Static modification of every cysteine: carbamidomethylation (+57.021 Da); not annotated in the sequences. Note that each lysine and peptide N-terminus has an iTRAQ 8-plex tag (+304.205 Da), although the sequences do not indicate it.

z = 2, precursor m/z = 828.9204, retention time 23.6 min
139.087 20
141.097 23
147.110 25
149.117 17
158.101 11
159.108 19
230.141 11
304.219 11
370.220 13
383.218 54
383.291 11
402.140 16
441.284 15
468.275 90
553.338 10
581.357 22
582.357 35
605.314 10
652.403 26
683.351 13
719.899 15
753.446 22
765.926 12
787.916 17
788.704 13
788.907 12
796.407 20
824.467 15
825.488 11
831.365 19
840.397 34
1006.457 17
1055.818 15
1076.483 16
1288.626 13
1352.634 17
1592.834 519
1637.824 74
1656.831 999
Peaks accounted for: 383.22 [y3 +HAR], 1076.48 [y10], 468.28 [b1 +Y], 581.36 [b2 +L], 652.40 [b3 +A], 753.45 [b4 +T], 824.47 [b5 +A], 840.40 [y8-CH4SO], 1656.83 [parent]
Best match: YLATASTM(+15.99)DHAR (prob. 0.90)
Modifications: oxidation on M8
Monoisotopic mass: 1655.8244 Da
Share of listed intensity explained: 55%
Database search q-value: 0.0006
Organism: Mus musculus
Precursor neutral mass: 1655.826 Da

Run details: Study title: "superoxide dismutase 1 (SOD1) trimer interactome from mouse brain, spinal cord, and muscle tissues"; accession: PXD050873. Biological source: Mus musculus. The study seeks proteins that bind SOD1 oligomers (trimers) in mouse tissues. Purified SOD1 proteins were coupled to magnetic beads and used as bait in pull-downs from wild-type mouse brain, spinal cord and skeletal muscle lysates, and bound proteins were identified by mass spectrometry; the runs here cover spinal cord and skeletal muscle pull-downs with two SOD1 mutant baits. Digestion protease: trypsin. The instrument was 5800 TOF/TOF.